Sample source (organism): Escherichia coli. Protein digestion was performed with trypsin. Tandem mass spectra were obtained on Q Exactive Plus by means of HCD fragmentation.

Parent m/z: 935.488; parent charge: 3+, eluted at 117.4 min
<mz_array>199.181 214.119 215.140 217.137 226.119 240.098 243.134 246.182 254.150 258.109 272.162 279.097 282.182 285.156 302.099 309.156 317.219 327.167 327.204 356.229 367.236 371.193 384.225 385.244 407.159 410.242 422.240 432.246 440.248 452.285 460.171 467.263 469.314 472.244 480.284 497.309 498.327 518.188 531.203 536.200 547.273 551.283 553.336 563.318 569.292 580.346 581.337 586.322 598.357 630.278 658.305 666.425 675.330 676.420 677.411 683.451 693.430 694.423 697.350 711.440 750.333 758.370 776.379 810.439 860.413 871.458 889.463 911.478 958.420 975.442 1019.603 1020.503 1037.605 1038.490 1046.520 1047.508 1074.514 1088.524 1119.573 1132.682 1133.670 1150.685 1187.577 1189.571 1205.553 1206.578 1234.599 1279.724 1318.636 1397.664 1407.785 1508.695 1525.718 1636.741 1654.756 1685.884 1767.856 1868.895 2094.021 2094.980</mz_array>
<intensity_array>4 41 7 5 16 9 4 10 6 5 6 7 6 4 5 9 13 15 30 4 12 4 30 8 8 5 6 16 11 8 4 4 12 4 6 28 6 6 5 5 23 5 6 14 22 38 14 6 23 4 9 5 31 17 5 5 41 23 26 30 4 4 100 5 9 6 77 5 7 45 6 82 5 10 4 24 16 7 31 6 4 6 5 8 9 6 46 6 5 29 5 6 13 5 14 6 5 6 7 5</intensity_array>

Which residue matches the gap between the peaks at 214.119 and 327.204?
gap=113.085; residue=leucine or isoleucine (L/I); residue mass=113.084

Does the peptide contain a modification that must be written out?
No.

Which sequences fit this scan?
NVLGLTLPQTLEQYDVMLTQDDAVK (0.99)

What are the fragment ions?
y7 at 776.379 | y9 at 1020.503 | y8 at 889.463 | y11 at 1234.599 | b7-H2O at 693.430 | b2 at 214.119 | b6-H2O at 580.346 | y10 at 1119.573 | y6 at 675.330 | b4 at 384.225 | b3 at 327.204 | b7 at 711.440 | y12 at 1397.664 | b5 at 497.309 | internal-PQTLEQ at 697.350 | y18++ at 1047.508 | b6 at 598.357 | y5 at 547.273 | internal-PQTLE at 569.292 | internal-PQ at 226.119 | y4 at 432.246 | internal-PQT at 327.167 | y14 at 1654.756 | y13 at 1525.718 | y3 at 317.219 | a5 at 469.314 | internal-TLPQ at 440.248 | y2 at 246.182 | internal-PQT-H2O at 309.156 | y6-NH3 at 658.305 | internal-EQ-H2O at 240.098 | internal-QYD at 407.159 | internal-LGLT at 385.244 | internal-LT at 215.140 | internal-YD at 279.097 | y18 at 2094.021 | y13-NH3 at 1508.695 | b15 at 1685.884 | b11 at 1150.685 | internal-GLT at 272.162 | y8-H2O at 871.458 | b12 at 1279.724 | b5-NH3 at 480.284 | internal-GLT-H2O at 254.150 | y16 at 1868.895 | b11-H2O at 1132.682 | b10 at 1037.605 | internal-EQ at 258.109 | y10-H2O++ at 551.283 | internal-EQYD at 536.200 | a7 at 683.451 | y14-H2O at 1636.741 | y15 at 1767.856 | b13 at 1407.785 | internal-DDA at 302.099 | internal-LE at 243.134 | internal-TQDD at 460.171 | internal-LEQ at 371.193 | a4 at 356.229 | internal-QTLE at 472.244 | y7-H2O at 758.370

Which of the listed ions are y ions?
y2, y3, y4, y5, y6, y7, y8, y9, y10, y11, y12, y13, y14, y15, y16 and y18.

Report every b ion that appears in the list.
b2, b3, b4, b5, b6, b7, b10, b11, b12, b13 and b15.

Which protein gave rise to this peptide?
Dihydroxy-acid dehydratase (ilvD, Q8XAV1), residues 351 to 375.